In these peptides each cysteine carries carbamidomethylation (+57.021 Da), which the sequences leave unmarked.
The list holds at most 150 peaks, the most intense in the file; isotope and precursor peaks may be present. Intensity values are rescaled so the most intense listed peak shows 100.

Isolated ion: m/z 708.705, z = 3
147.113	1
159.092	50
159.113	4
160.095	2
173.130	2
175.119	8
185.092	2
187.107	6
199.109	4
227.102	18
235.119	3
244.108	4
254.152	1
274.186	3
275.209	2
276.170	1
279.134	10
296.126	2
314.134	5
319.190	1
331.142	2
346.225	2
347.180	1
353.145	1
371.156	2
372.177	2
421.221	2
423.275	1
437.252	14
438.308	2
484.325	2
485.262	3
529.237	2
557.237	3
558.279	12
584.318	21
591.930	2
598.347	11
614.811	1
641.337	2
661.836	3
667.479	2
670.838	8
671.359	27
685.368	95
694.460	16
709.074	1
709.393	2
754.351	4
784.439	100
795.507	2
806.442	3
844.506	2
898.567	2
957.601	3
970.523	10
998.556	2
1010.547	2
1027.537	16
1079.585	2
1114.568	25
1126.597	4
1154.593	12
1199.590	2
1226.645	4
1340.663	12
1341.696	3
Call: VSPHHILPESGWVTFYVR (99%)
Modifications: none
Theoretical neutral mass: 2123.0952 Da
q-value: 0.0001
Protein match: Luciferase domain-containing protein (NVIE_017000, A0A060HKG5)
Position in protein: 66-83
Matched peaks: 175.119 = y1, 274.186 = y2, 437.252 = y3, 584.318 = y4, 685.368 = y5, 970.523 = y7, 1027.537 = y8, 1114.568 = y9, 187.107 = b2, 421.221 = b4, 558.279 = b5, 671.359 = b6, 784.439 = b7, 1010.547 = b9, 1154.593 = b11, 1340.663 = b12, 670.838 = b12^2, 661.836 = b12-H2O^2, 159.113 = a2, 1126.597 = a11, 185.092 = internal SP, 199.109 = internal PE-CO, 227.102 = internal PE, 235.119 = internal PH, 244.108 = internal GW, 296.126 = internal PES-H2O, 314.134 = internal PES, 331.142 = internal SGW, 371.156 = internal PESG, 372.177 = internal PHH, 485.262 = internal PHHI, 557.237 = internal PESGW, 598.347 = internal PHHIL, 159.092 = imm W, 160.095 = imm W iso1

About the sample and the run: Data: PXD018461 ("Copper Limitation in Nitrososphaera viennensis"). Organism(s): Nitrososphaera viennensis EN76. Sample details: strain: EN76; material: cells; treatment: copper limitation (TETA chelator); time: 13 days; extract: TRIzol protein extract. Proteolytic enzyme: trypsin. Instrument for these spectra: Q Exactive Plus. Processing: isotope clusters collapsed and converted to charge 1; other peaks left as measured.